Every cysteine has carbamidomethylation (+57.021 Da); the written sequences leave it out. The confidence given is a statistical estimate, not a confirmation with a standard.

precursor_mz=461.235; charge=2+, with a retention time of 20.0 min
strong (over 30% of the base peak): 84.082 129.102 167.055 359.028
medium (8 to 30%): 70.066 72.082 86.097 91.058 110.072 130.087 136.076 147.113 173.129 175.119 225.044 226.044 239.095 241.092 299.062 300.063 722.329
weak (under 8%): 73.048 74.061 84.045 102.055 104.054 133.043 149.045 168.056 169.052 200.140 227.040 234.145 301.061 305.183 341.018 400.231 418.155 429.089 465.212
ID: AKAWCASK
Match probability: 0.90
Not ruled out: -
Molecular formula: C40H64N12O11S
Theoretical neutral mass: 920.4538 Da
Matched intensity: 42%
Bonds covered: 5 of 7
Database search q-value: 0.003
Residues the ladder does not order: A1-K2, A3-W4
Annotation:
m/z 84.08: imm K-NH3
m/z 129.10: y1-H2O
m/z 130.09: y1-NH3
m/z 133.04: imm C(cam)
m/z 147.11: y1
m/z 200.14: b2
m/z 234.15: y2
m/z 305.18: y3
m/z 465.21: y4
m/z 722.33: y6

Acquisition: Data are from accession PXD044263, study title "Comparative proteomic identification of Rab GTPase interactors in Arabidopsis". Material from Arabidopsis thaliana was analysed. Conditions of this sample: strain: Col-0; material: roots; treatment: naphthyl acetic acid; dose: 5 µM; time: 3 days after treatment (17 days growth); medium: 0.3x Murashige and Skoog, 1% sucrose, liquid; extract: anti-GFP co-immunoprecipitation of crosslinked microsomes. The digest was prepared with trypsin. Instrument of acquisition: Q Exactive.